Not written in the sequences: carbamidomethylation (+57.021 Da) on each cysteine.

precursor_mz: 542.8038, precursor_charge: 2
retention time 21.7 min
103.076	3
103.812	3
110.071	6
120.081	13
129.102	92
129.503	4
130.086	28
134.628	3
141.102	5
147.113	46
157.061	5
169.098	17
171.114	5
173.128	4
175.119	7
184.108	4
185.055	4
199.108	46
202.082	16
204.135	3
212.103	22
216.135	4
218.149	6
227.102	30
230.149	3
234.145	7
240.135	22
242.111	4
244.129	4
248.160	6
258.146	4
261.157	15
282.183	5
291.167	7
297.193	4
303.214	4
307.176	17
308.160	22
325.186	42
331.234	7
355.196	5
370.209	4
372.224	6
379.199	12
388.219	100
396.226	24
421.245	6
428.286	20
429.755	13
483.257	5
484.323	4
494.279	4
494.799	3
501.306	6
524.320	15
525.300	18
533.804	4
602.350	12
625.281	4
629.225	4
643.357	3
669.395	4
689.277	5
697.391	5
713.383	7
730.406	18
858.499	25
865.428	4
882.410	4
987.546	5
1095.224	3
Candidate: PEKQTLPGSK
Match probability: 99%
PTMs: none
Molecular formula: C47H81N13O16
Calculated mass: 1083.5924 Da
Precursor mass error: +0.6 ppm
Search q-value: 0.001
Species: Homo sapiens
Measured neutral mass: 1083.593 Da
Peptide ends: one end was not made by the enzyme
Peaks accounted for:
147.113	y1
234.145	y2
291.167	y3
388.219	y4
501.306	y5
602.350	y6
730.406	y7
858.499	y8
429.755	y8^2+
987.546	y9
494.279	y9^2+
227.102	b2
355.196	b3
483.257	b4
697.391	b6
129.102	y1-H2O
130.086	y1-NH3
216.135	y2-H2O
370.209	y4-H2O
713.383	y7-NH3
421.245	y8-NH3^2+
199.108	a2
669.395	a6
533.804	prec-H2O^2+
230.149	internal EK-CO
240.135	internal EK-H2O
242.111	internal PGS
258.146	internal EK

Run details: This one is from Homo sapiens. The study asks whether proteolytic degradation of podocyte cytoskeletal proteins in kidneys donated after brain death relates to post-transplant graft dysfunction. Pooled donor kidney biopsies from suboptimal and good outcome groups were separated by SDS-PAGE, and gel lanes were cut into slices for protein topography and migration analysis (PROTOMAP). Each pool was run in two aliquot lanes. Sample conditions: run type: fraction series; material: kidney cortex biopsy, pooled; fraction: gel slice 13. For digestion, trypsin was used. The instrument in this experiment was Q Exactive HF.